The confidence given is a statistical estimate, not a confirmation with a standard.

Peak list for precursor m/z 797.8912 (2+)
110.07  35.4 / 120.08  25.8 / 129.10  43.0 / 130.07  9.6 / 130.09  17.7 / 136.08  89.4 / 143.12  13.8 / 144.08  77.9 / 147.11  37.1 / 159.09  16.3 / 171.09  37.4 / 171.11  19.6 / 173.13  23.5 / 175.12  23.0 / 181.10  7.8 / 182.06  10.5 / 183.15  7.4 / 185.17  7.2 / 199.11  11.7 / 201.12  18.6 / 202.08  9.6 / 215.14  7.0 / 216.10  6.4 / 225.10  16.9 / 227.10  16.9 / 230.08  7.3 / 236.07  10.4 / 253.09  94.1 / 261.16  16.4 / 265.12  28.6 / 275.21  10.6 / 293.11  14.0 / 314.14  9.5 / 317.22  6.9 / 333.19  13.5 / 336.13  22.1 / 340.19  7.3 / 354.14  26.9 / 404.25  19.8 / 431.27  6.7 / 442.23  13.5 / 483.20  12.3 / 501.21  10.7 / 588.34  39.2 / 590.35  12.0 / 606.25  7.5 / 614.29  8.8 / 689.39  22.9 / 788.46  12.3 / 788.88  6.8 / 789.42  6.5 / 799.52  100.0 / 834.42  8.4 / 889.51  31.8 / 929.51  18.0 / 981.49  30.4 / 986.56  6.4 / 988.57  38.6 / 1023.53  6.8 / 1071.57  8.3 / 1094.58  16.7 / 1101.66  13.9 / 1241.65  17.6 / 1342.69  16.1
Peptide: DHTFIFEDSVSGIK
Posterior probability: 0.99
Modified residues: none | Chemical formula: C72H107N17O24 | Theoretical neutral mass: 1593.7675 Da | Intensity explained: 36% | Cleavages seen: 9 of 13 | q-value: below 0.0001 | Observed mass: 1593.768 Da
Peak identities: imm. H (110.07); imm. F (120.08); y(1)-H2O (129.10); y(1)-NH3 (130.09); y(1) (147.11); a(2) (225.10); b(2) (253.09); y(3) (317.22); b(3)-H2O (336.13); b(3) (354.14); y(4) (404.25); b(4)-H2O (483.20); b(4) (501.21); y(6) (590.35); b(5) (614.29); precursor-H2O²⁺ (788.88); y(8) (834.42); y(9) (981.49); y(10) (1094.58); y(11) (1241.65); y(12) (1342.69)
Apparently also in the isolation window: YEDNFDSTSNLIVTVTPTDKK, charge 3, m/z 796.39; its peaks: y(2) (275.21); b(2) (293.11); y(5) (588.34); y(6) (689.39); y(7) (788.46); y(8) (889.51); y(9) (988.57); y(10) (1101.66)

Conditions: Enzyme: trypsin. Spectra were acquired by HCD fragmentation.